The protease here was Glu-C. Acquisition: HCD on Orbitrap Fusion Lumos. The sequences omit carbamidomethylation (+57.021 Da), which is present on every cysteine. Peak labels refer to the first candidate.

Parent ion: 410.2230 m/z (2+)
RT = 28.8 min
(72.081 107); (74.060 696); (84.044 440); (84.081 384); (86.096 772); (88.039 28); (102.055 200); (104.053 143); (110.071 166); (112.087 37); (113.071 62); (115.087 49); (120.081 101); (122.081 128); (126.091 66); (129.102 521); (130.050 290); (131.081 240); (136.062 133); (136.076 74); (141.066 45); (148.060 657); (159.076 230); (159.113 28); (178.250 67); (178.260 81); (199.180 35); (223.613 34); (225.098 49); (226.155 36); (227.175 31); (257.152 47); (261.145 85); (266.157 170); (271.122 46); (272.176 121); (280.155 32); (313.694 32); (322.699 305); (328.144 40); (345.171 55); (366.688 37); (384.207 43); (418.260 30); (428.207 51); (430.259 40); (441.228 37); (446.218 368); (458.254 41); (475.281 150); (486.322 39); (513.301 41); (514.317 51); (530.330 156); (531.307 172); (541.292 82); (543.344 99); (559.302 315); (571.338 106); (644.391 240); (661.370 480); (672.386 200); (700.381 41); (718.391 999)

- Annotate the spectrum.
  y1 (148.06), y2 (261.15), y4 (530.33), y5 (661.37), y6 (718.39), b2 (159.08), b4 (446.22), b4++ (223.61), b5 (559.30), b5++ (280.16), b6 (672.39), y1-H2O (130.05), y4-NH3 (513.30), y4-NH3++ (257.15), y6-H2O (700.38), b2-H2O (141.07), b4-H2O (428.21), b5-H2O (541.29), a1 (74.06), a2 (131.08), a5 (531.31), a6 (644.39), internal-LL-CO (199.18), internal-LL (227.18), internal-GMR (345.17), internal-GMRL (458.25), internal-MRLL (514.32), imm E-H2O (84.04), imm L/I (86.10), imm E (102.06), imm M (104.05), imm R-NH3 (112.09)

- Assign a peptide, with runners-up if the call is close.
  TGMRLLE (confident, 99%)

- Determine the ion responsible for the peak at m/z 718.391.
  It is y6 at m/z 718.391: the last 6 residues (GMRLLE), charge 1+.

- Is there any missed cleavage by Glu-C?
  Zero missed sites.